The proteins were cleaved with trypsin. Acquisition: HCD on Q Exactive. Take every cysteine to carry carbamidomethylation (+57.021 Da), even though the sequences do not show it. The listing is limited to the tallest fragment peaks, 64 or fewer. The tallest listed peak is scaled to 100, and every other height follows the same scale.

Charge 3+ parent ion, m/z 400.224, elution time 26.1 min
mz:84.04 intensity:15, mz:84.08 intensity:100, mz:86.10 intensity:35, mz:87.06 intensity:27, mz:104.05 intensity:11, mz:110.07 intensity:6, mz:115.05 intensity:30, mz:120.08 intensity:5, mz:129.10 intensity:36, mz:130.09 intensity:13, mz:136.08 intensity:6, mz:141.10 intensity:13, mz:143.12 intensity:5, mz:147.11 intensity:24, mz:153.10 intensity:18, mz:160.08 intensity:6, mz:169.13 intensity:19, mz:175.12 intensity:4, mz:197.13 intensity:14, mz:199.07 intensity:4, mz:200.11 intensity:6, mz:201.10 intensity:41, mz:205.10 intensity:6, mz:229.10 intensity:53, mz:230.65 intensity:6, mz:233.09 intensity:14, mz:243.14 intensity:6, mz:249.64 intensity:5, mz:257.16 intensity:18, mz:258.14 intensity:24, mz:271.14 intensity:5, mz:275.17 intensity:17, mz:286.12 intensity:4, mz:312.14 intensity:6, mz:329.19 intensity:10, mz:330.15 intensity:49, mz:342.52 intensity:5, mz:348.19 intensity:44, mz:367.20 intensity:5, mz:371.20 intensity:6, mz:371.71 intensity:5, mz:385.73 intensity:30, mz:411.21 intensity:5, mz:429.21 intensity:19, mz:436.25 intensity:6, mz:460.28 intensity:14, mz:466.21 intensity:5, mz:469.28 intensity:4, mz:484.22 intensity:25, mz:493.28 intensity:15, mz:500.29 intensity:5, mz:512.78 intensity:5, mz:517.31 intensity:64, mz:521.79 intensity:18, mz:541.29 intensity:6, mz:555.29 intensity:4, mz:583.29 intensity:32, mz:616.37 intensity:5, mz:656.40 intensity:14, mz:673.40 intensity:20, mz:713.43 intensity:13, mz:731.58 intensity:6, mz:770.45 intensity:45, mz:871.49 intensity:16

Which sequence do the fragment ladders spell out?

Charge 3+ and m/z 400.224 put the neutral mass of the precursor at 1197.650 Da.

Reading from the C-terminal end, the y series starts at water plus a proton (19.018):
y1 147.11: +128.09 = K
y2 275.17: +128.06 = Q
y 517.31: +242.14 = maybe E + L/I, or K + N; order not shown
y 616.37: +99.06 = V
y 673.40: +57.03 = G
y 770.45: +97.05 = P
From the final y ion to the whole peptide (MH+): 428.21 = an unassigned stretch

For the b series, read from the N-terminus and start from a proton (1.007):
b2 197.13: +196.12 = maybe P + V; order not shown
b4 429.21: +232.08 = maybe M + T; order not shown
b6 583.29: +154.08 = maybe G + P; order not shown

Reading, N- to C-terminus: [gap 196.12][gap 232.08]PGV[gap 242.14]QK (unresolved stretches are given as masses).

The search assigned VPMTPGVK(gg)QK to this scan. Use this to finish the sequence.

VP weighs 196.121, for the gap of 196.12.
MT weighs 232.088, for the gap of 232.08.
K(gg) weighs 242.138, for the gap of 242.14.
The whole peptide comes to 1197.654 Da, against 1197.650 measured.

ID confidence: very strong
Labelled peaks: 147.11 y(1); 275.17 y(2); 517.31 y(3); 616.37 y(4); 673.40 y(5); 770.45 y(6); 385.73 y(6)(2+); 436.25 y(7)(2+); 367.20 y(9)(3+); 197.13 b(2); 429.21 b(4); 583.29 b(6); 129.10 y(1)-H2O; 130.09 y(1)-NH3; 257.16 y(2)-H2O; 258.14 y(2)-NH3; 541.29 y(9)-H2O(2+); 411.21 b(4)-H2O; 169.13 a(2); 555.29 a(6); 312.14 internal PMT-H2O; 330.15 internal PMT; 484.22 internal PMTPG; 84.04 immonium Q-NH3; 84.08 immonium K-NH3; 104.05 immonium M